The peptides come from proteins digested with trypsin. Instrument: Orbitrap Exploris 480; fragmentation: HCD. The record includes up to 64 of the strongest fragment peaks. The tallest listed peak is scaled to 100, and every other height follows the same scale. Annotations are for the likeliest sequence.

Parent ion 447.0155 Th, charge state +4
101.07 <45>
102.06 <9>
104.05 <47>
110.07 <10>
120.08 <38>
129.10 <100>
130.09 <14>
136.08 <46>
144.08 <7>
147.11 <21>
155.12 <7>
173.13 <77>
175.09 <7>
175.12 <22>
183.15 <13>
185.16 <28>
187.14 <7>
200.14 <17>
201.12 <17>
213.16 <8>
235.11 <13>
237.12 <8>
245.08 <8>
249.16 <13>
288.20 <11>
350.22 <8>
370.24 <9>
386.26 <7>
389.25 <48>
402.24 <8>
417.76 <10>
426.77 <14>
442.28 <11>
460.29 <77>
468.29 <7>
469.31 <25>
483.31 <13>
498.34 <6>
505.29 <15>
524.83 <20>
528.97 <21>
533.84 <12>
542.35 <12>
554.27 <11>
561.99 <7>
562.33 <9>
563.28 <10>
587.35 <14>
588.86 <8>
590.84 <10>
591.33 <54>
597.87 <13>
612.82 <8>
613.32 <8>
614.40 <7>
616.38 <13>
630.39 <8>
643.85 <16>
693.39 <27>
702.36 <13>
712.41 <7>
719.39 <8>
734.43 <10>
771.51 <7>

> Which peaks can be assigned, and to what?
immonium Q 101.07, immonium M 104.05, y1 175.12, y2 288.20, b4 370.24, y3 389.25, b9-H2O++ 417.76, b9++ 426.77, y4-H2O 442.28, y4 460.29, b10++ 483.31, b5 498.34, b11-H2O++ 524.83, b11++ 533.84, b12-H2O++ 588.86, y5 591.33, b12++ 597.87, y6-NH3 702.36, y6 719.39

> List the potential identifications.
* KGLAKPIGSITQMATIR [99%]

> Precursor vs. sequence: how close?
A theoretical m/z of 447.0158 puts the error at -0.7 ppm.

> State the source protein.
Inositol-3-phosphate synthase (HMPREF2531_00913, A0A139LSI7, Bacteroides intestinalis), residues 38 to 54; number of other genes with the same peptide: 5.